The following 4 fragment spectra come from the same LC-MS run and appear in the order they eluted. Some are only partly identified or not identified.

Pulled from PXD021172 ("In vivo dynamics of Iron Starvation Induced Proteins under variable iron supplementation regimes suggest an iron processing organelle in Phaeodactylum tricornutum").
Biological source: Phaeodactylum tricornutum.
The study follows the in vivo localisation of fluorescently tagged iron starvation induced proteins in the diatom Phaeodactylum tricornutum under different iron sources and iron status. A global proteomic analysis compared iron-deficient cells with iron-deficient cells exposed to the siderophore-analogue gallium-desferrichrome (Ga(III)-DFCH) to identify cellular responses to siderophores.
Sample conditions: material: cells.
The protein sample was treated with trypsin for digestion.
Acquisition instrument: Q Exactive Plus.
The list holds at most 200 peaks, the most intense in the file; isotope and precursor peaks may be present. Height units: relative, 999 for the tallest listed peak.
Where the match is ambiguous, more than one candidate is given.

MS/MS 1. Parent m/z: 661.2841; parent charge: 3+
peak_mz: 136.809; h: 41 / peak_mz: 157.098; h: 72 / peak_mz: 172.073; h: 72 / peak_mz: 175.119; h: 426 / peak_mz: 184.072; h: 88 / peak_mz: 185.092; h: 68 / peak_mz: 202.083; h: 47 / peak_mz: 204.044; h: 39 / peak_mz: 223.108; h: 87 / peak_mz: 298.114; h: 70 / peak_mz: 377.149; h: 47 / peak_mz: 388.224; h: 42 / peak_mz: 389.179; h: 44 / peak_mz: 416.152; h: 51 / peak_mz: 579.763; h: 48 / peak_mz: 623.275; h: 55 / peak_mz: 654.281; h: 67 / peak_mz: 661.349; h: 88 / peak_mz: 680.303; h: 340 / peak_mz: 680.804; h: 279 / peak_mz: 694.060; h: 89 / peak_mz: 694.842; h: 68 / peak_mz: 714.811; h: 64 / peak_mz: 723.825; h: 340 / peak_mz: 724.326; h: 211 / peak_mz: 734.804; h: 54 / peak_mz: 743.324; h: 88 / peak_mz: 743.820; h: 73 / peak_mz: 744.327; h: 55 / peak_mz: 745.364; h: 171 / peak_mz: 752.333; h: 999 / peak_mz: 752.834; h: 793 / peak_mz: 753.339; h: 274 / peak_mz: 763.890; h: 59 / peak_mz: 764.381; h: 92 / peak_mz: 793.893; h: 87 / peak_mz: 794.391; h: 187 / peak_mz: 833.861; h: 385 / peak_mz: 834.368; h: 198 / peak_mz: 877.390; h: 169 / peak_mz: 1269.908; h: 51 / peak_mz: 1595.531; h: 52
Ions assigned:
175.119  y(1)+ +R
654.281  y(6)+
579.763  y(11)++
623.275  y(12)++ +S
680.303  y(14)++ +GG
723.825  y(15)++ +S
752.333  y(16)++ +G
833.861  y(17)++ +Y
877.390  y(18)++ +S
172.073  b(3)+ +GGG
714.811  y(15)-H2O++
743.324  y(16)-H2O++
298.114  b(5)-H2O+
184.072  GGS-H2O internal
202.083  GGS internal
680.804  y(14)++ M+1
724.326  y(15)++ M+1
743.820  y(16)-H2O++ M+1
744.327  y(16)-H2O++ M+2
752.834  y(16)++ M+1
753.339  y(16)++ M+2
834.368  y(17)++ M+1
Possible identities:
1. GGGGSYGSGGSYGGGR[Methyl]GGYSDR - 0.30

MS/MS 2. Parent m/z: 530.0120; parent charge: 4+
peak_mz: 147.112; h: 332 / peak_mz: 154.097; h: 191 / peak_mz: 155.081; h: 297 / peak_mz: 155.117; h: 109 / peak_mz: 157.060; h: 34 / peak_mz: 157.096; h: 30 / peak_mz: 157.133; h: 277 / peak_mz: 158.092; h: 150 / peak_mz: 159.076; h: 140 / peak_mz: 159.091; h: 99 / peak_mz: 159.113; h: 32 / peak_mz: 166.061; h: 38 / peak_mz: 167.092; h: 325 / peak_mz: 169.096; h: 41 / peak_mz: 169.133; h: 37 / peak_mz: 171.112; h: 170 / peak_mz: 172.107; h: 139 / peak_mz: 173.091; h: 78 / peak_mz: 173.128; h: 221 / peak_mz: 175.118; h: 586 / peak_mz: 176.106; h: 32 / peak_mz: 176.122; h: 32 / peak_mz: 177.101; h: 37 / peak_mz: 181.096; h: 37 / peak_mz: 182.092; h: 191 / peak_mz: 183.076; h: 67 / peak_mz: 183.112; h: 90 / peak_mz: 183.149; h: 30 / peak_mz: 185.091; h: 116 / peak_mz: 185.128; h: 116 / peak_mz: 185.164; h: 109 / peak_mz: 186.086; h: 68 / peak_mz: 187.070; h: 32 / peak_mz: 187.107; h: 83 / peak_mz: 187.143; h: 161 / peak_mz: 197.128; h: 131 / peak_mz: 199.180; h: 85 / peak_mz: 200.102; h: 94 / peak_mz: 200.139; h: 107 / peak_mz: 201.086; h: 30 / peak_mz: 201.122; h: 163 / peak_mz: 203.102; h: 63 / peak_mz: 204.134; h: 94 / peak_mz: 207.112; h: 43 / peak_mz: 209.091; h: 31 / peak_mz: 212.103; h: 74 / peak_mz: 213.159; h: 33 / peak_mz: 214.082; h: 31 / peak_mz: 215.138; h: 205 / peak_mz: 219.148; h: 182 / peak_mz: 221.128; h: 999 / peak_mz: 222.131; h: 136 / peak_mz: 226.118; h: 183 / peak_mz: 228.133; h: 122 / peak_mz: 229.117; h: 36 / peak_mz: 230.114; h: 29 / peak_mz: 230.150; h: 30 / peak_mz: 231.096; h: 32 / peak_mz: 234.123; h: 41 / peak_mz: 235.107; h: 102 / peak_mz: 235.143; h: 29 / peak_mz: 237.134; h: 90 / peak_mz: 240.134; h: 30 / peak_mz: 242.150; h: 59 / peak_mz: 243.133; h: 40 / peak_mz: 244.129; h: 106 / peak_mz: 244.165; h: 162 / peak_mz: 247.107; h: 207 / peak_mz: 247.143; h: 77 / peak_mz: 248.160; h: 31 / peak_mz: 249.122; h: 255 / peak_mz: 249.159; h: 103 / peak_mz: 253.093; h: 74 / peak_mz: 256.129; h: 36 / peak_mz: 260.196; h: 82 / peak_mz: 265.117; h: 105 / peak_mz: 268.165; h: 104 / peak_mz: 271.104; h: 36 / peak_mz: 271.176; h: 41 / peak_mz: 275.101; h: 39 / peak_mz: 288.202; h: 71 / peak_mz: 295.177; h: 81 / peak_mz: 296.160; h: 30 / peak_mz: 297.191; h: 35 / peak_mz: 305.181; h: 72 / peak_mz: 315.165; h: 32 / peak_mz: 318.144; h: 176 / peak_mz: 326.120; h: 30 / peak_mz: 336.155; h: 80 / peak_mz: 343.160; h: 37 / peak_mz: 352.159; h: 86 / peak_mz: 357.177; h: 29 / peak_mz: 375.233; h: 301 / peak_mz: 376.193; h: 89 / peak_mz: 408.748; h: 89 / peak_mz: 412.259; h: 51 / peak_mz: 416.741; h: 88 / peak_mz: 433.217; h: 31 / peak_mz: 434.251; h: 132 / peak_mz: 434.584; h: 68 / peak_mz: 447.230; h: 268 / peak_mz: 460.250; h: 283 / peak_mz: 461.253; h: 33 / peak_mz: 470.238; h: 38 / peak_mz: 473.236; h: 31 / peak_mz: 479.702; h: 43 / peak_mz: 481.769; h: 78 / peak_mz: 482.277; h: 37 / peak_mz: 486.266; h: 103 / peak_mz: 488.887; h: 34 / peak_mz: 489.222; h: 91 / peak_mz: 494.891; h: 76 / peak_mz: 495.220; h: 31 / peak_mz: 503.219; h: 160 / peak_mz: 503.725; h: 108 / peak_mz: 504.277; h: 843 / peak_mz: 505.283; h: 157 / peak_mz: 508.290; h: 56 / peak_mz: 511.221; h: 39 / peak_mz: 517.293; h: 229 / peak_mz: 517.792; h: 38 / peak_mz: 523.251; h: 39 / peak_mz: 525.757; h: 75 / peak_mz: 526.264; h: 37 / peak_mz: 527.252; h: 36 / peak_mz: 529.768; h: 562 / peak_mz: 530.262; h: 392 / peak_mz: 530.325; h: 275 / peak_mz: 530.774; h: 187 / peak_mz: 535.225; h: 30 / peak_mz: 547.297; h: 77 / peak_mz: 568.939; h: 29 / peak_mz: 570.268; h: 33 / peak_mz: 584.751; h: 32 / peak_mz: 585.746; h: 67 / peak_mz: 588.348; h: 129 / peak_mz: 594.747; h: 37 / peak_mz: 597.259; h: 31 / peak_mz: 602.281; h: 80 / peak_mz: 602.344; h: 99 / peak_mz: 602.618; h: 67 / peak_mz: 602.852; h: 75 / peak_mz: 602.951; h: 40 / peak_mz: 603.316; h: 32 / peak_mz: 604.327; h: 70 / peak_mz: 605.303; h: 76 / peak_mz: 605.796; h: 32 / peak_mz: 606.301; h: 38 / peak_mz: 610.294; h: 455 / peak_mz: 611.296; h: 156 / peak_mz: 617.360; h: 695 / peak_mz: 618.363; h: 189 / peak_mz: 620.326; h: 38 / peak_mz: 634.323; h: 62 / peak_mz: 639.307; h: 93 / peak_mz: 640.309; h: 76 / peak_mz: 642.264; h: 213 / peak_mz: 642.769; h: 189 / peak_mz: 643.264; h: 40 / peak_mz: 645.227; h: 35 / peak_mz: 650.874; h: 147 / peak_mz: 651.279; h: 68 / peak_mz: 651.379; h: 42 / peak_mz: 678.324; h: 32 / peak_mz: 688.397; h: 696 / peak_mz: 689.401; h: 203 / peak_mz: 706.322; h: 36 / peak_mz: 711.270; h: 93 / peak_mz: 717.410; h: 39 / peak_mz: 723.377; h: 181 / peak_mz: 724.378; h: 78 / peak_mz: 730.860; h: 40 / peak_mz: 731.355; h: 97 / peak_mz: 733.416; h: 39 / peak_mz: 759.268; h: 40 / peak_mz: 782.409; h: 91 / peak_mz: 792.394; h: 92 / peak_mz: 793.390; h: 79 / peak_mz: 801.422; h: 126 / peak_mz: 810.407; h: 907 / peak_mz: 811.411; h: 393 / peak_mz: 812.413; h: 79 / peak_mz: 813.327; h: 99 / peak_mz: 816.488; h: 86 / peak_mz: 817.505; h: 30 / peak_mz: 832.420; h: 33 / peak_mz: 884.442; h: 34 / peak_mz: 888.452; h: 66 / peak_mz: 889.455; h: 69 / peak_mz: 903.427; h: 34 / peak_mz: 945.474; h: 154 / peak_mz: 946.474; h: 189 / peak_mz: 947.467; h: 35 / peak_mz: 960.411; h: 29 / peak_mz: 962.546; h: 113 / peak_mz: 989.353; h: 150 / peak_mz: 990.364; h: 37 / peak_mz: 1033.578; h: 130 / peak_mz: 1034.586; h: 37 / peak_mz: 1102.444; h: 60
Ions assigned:
175.118  y(1)+ +R
288.202  y(2)+ +L
375.233  y(3)+ +S
504.277  y(4)+ +E
617.360  y(5)+ +I
688.397  y(6)+ +A
816.488  y(7)+ +K
408.748  y(7)++
605.303  y(10)++ +DYD
730.860  y(12)++ +H[Carbamidomethyl]G
602.281  y(15)+++ +TEN
200.102  b(2)+ +QA
651.279  b(11)++
158.092  y(1)-NH3+
271.176  y(2)-NH3+
486.266  y(4)-H2O+
244.129  y(4)-NH3++
182.092  b(2)-H2O+
183.076  b(2)-NH3+
295.177  b(3)-H2O+
296.160  b(3)-NH3+
639.307  b(6)-H2O+
503.219  b(9)-H2O++
584.751  b(10)-H2O++
642.264  b(11)-H2O++
706.322  b(12)-H2O++
172.107  a(2)+
525.757  precursor-NH3++++
315.165  DKA internal
176.122  y(1)+ M+1
503.725  b(9)-H2O++ M+1
505.283  y(4)+ M+1
602.618  y(15)+++ M+1
602.951  y(15)+++ M+2
618.363  y(5)+ M+1
640.309  b(6)-H2O+ M+1
642.769  b(11)-H2O++ M+1
689.401  y(6)+ M+1
Possible identities:
1. QALTENH[Carbamidomethyl]GDYDKAIESLR - 0.50
2. QALTENHGD[Carbamidomethyl]YDKAIESLR - 0.10
3. QALTENHGDYD[Carbamidomethyl]KAIESLR - 0.10

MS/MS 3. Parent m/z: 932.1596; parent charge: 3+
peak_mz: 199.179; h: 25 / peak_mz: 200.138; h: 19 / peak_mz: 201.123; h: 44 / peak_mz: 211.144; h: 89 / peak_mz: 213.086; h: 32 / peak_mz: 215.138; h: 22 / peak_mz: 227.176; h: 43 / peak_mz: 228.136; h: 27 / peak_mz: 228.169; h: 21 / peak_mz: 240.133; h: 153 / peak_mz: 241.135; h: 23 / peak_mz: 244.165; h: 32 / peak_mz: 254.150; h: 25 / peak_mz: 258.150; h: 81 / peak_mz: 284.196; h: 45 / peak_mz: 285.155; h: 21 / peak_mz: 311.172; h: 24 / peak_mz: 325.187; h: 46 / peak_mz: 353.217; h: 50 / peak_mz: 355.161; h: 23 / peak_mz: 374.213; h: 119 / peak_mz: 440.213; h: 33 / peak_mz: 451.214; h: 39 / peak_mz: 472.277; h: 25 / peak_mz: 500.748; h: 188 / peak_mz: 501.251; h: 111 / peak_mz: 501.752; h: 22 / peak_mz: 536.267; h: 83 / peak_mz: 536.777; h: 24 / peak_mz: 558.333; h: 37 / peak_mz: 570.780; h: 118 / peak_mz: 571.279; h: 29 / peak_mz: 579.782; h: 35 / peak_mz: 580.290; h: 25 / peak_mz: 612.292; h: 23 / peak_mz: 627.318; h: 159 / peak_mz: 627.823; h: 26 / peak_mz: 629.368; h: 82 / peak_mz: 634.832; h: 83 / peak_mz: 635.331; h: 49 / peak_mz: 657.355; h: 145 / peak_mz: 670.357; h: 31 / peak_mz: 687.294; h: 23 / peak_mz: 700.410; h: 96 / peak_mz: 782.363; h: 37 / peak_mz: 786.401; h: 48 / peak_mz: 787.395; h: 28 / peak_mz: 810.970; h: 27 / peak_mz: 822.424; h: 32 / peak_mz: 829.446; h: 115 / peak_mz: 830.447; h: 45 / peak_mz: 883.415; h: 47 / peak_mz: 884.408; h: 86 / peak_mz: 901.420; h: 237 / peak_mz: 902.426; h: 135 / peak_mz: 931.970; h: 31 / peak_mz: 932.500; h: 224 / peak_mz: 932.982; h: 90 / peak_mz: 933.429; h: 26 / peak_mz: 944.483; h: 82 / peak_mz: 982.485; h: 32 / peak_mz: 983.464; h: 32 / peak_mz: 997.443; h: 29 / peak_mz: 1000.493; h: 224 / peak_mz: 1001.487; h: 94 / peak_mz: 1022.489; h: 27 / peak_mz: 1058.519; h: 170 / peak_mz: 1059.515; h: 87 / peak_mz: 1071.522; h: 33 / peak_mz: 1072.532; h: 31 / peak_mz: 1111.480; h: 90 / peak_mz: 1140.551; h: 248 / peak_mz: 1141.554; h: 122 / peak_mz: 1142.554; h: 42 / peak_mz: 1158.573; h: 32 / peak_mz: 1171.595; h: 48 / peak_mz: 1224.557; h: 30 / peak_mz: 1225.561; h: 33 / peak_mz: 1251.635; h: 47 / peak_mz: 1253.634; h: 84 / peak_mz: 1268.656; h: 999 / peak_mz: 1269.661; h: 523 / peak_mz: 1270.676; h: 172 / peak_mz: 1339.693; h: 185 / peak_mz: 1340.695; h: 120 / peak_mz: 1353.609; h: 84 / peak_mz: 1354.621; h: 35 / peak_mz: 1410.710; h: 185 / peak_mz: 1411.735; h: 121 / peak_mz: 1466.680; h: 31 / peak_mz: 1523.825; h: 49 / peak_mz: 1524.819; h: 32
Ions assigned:
374.213  y(3)+ +AQR
558.333  y(5)+ +AI
629.368  y(6)+ +A
700.410  y(7)+ +A
829.446  y(8)+ +E
944.483  y(9)+ +D
1058.519  y(10)+ +N
1171.595  y(11)+ +L
1268.656  y(12)+ +P
634.832  y(12)++
1339.693  y(13)+ +A
670.357  y(13)++
1410.710  y(14)+ +A
1523.825  y(15)+ +L
472.277  b(4)+
657.355  b(6)+ +NA
786.401  b(7)+ +E
901.420  b(8)+ +D
1000.493  b(9)+ +V
1071.522  b(10)+ +A
1158.573  b(11)+ +S
1251.635  y(12)-NH3+
240.133  b(2)-H2O+
353.217  b(3)-H2O+
883.415  b(8)-H2O+
884.408  b(8)-NH3+
982.485  b(9)-H2O+
983.464  b(9)-NH3+
1140.551  b(11)-H2O+
1253.634  b(12)-H2O+
199.179  LL-CO internal
200.138  LN-CO internal
201.123  SL internal
211.144  PL internal
215.138  LT internal
227.176  LL internal
228.136  LN internal
325.187  PLN internal
440.213  PLND internal
241.135  b(2)-H2O+ M+1
635.331  y(12)++ M+1
830.447  y(8)+ M+1
902.426  b(8)+ M+1
1059.515  y(10)+ M+1
1072.532  b(10)+ M+1
1141.554  b(11)-H2O+ M+1
1142.554  b(11)-H2O+ M+2
1269.661  y(12)+ M+1
1340.695  y(13)+ M+1
1524.819  y(15)+ M+1
Possible identities:
1. [Carbamidomethyl]-LSLTNAEDVASLLAAPLNDEAAAIAQR - 0.60

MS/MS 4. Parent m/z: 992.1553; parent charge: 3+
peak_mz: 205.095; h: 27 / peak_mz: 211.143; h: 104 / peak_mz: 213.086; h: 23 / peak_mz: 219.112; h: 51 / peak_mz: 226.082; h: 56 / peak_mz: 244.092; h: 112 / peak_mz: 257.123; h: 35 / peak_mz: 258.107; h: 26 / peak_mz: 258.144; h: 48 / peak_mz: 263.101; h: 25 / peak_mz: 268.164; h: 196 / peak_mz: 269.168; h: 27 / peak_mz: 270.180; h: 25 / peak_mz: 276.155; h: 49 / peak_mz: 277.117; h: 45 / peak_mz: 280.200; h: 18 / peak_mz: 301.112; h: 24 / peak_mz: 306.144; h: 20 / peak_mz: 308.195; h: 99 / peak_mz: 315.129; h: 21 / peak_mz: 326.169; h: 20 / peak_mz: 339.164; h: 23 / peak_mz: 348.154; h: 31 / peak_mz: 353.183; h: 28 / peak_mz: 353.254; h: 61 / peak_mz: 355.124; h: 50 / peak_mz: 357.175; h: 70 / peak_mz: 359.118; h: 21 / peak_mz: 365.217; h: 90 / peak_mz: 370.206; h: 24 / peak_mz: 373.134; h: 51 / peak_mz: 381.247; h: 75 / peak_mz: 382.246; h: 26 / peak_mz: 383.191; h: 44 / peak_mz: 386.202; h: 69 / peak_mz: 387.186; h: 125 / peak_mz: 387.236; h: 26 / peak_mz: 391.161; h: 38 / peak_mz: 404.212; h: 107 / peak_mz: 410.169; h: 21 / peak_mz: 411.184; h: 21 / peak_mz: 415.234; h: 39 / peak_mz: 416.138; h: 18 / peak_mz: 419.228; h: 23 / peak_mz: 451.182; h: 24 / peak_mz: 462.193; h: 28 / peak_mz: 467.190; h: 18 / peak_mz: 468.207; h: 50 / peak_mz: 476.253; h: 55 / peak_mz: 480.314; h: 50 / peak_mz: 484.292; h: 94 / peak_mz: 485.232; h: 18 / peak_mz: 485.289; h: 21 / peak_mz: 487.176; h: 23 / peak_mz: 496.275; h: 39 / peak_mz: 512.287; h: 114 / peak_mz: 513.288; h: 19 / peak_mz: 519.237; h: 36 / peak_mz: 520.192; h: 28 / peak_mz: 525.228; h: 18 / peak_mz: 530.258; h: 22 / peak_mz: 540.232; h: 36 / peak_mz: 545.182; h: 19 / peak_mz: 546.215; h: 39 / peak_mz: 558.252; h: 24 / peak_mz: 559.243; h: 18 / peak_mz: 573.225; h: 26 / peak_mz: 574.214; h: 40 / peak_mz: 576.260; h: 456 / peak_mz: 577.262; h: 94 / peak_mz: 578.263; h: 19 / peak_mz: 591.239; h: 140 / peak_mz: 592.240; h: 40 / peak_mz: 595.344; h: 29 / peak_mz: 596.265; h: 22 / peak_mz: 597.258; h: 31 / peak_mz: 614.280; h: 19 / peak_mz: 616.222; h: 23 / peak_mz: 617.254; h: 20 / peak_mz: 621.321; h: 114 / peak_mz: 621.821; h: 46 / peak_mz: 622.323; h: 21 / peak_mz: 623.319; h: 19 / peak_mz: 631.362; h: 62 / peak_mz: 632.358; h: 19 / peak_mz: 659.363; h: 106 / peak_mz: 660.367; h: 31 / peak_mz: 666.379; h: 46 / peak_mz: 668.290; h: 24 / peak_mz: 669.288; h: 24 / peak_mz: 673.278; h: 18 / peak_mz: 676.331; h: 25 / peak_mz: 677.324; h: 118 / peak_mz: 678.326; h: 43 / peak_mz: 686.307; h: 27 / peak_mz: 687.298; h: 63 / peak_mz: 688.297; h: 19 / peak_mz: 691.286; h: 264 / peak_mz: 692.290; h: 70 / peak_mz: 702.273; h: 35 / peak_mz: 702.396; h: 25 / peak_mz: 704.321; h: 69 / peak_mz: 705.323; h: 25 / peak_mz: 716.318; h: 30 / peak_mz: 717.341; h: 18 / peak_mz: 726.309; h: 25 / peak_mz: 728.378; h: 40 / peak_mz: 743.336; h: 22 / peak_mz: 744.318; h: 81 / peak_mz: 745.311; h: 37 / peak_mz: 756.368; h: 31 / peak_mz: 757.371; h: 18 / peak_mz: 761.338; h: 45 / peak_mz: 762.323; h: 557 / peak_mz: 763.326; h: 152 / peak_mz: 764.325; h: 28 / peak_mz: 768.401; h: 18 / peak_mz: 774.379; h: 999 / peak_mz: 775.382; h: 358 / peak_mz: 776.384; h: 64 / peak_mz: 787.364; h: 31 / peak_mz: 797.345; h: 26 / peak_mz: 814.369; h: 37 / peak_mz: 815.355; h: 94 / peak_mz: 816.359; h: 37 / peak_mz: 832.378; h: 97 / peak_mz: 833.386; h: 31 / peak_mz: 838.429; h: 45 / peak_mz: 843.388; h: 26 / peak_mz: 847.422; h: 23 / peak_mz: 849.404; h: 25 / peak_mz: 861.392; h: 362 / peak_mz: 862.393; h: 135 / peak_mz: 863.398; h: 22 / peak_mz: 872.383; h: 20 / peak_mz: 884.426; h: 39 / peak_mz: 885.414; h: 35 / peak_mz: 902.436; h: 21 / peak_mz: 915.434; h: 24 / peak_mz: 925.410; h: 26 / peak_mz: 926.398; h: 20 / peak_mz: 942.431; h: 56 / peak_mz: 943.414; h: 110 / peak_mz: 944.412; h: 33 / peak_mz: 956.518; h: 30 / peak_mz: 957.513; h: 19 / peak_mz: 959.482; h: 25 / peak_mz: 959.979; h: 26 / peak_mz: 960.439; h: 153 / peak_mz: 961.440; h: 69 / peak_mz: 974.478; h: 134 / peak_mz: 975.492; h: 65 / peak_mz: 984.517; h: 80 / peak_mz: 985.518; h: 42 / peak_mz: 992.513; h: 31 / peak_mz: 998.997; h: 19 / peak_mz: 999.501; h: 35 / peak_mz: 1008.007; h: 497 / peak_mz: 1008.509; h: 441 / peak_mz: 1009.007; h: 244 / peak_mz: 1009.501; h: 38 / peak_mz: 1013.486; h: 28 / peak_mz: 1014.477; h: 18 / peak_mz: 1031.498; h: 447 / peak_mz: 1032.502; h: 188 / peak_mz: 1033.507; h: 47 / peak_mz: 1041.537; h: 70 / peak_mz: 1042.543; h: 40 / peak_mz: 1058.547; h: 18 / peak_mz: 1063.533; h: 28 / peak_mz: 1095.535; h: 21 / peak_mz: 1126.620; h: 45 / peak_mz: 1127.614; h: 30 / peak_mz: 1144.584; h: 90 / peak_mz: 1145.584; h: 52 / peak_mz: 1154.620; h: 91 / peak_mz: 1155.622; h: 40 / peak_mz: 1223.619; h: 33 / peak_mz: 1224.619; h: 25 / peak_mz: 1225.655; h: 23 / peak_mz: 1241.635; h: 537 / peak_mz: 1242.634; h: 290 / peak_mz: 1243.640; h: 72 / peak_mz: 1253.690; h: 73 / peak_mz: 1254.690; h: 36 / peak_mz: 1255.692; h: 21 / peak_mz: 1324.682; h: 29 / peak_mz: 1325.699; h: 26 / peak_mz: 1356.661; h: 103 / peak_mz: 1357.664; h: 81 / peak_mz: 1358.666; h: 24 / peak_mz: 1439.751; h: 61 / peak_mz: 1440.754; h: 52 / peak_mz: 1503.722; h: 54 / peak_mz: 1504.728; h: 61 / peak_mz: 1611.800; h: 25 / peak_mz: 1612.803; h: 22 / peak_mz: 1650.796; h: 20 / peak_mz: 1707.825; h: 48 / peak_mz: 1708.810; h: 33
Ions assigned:
276.155  y(2)+ +EK
404.212  y(3)+ +Q
519.237  y(4)+ +D
576.260  y(5)+ +G
691.286  y(6)+ +D
762.323  y(7)+ +A
861.392  y(8)+ +V
974.478  y(9)+ +L
1031.498  y(10)+ +G
1144.584  y(11)+ +L
1241.635  y(12)+ +P
621.321  y(12)++
1356.661  y(13)+ +D
1503.722  y(14)+ +F
1650.796  y(15)+ +F
1707.825  y(16)+ +G
959.482  y(18)++ +PL
1008.007  y(19)++ +P
219.112  b(2)+ +AF
348.154  b(3)+ +E
462.193  b(4)+ +N
591.239  b(5)+ +E
704.321  b(6)+ +L
761.338  b(7)+ +G
832.378  b(8)+ +A
960.439  b(9)+ +Q
258.144  y(2)-H2O+
386.202  y(3)-H2O+
387.186  y(3)-NH3+
558.252  y(5)-H2O+
673.278  y(6)-H2O+
843.388  y(8)-H2O+
1013.486  y(10)-H2O+
1014.477  y(10)-NH3+
1223.619  y(12)-H2O+
902.436  y(17)-NH3++
998.997  y(19)-H2O++
999.501  y(19)-NH3++
573.225  b(5)-H2O+
574.214  b(5)-NH3+
686.307  b(6)-H2O+
687.298  b(6)-NH3+
743.336  b(7)-H2O+
744.318  b(7)-NH3+
814.369  b(8)-H2O+
815.355  b(8)-NH3+
942.431  b(9)-H2O+
943.414  b(9)-NH3+
676.331  a(6)+
205.095  GF internal
211.143  PL internal
213.086  DP internal
226.082  EN-H2O internal
244.092  EN internal
257.123  GAQ internal
258.107  QE internal
263.101  FD internal
268.164  PLG internal
270.180  GLV internal
277.117  FE internal
301.112  GDQ internal
308.195  PPL internal
326.169  DPL internal
339.164  NEL-H2O internal
355.124  ENE-H2O internal
357.175  NEL internal
359.118  ADGD internal
365.217  PPLG internal
370.206  LGAQ internal
373.134  ENE internal
381.247  PLGL internal
383.191  DPLG internal
391.161  FEN internal
410.169  FFD internal
415.234  PLGF internal
416.138  DGDQ internal
467.190  GFFD internal
480.314  PLGLV internal
512.287  PPLGF internal
677.324  PLGFFD internal
269.168  PLG internal M+1
513.288  PPLGF internal M+1
577.262  y(5)+ M+1
578.263  y(5)+ M+2
592.240  b(5)+ M+1
621.821  y(12)++ M+1
622.323  y(12)++ M+2
678.326  PLGFFD internal M+1
688.297  b(6)-NH3+ M+1
692.290  y(6)+ M+1
705.323  b(6)+ M+1
763.326  y(7)+ M+1
764.325  y(7)+ M+2
816.359  b(8)-NH3+ M+1
833.386  b(8)+ M+1
862.393  y(8)+ M+1
863.398  y(8)+ M+2
944.412  b(9)-NH3+ M+1
959.979  y(18)++ M+1
961.440  b(9)+ M+1
1008.509  y(19)++ M+1
1009.007  y(19)++ M+2
1009.501  y(19)++ M+3
1032.502  y(10)+ M+1
1033.507  y(10)+ M+2
1145.584  y(11)+ M+1
1224.619  y(12)-H2O+ M+1
1242.634  y(12)+ M+1
1243.640  y(12)+ M+2
1357.664  y(13)+ M+1
1358.666  y(13)+ M+2
1504.728  y(14)+ M+1
Possible identities:
1. AFENELGAQPPLGFFDPLGLVADGDQEK - 0.99
Cleavages seen: 24 of 27